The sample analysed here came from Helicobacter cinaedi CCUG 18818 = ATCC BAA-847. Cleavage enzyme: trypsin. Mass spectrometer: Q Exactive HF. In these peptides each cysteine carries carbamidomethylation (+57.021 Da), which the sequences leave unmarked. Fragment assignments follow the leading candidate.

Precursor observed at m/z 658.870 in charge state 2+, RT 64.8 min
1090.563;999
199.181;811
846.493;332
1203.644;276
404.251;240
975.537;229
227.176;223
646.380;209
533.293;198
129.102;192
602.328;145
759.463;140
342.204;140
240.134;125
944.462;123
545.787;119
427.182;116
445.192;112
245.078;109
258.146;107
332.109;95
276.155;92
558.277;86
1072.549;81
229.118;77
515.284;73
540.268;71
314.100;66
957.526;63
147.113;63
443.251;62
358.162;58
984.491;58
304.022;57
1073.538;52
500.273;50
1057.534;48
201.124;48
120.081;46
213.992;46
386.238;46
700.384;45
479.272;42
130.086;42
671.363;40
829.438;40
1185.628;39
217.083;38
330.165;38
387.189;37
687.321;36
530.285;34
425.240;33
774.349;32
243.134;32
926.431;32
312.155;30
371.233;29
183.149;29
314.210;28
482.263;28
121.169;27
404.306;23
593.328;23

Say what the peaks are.
- 147.11: y1 +K
- 276.16: y2 +E
- 404.25: y3 +K
- 533.29: y4 +E
- 646.38: y5 +L
- 759.46: y6 +L
- 846.49: y7 +S
- 975.54: y8 +E
- 1090.56: y9 +D
- 545.79: y9++
- 1203.64: y10 +L
- 602.33: y10++
- 227.18: b2 +IL
- 342.20: b3 +D
- 558.28: b5 +ES
- 671.36: b6 +L
- 129.10: y1-H2O
- 130.09: y1-NH3
- 258.15: y2-H2O
- 386.24: y3-H2O
- 515.28: y4-H2O
- 371.23: y6-H2O++
- 957.53: y8-H2O
- 479.27: y8-H2O++
- 1072.55: y9-H2O
- 1073.54: y9-NH3
- 1185.63: y10-H2O
- 593.33: y10-H2O++
- 540.27: b5-H2O
- 199.18: a2
- 314.21: a3
- 530.29: a5
- 201.12: internal SL
- 217.08: internal ES
- 229.12: internal LD
- 243.13: internal LE
- 245.08: internal DE
- 312.16: internal ESL-H2O
- 314.10: internal DES-H2O
- 330.17: internal ESL
- 332.11: internal DES
- 358.16: internal LDE
- 387.19: internal EKE
- 443.25: internal ESLL
- 445.19: internal LDES
- 500.27: internal LEKE

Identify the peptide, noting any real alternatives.
  ILDESLLEKEK [99%]

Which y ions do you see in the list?
y1, y2, y3, y4, y5, y6, y7, y8, y9 and y10.

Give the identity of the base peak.
Assignment for m/z 1090.563: y9, i.e. the last 9 residues (DESLLEKEK), charge 1+.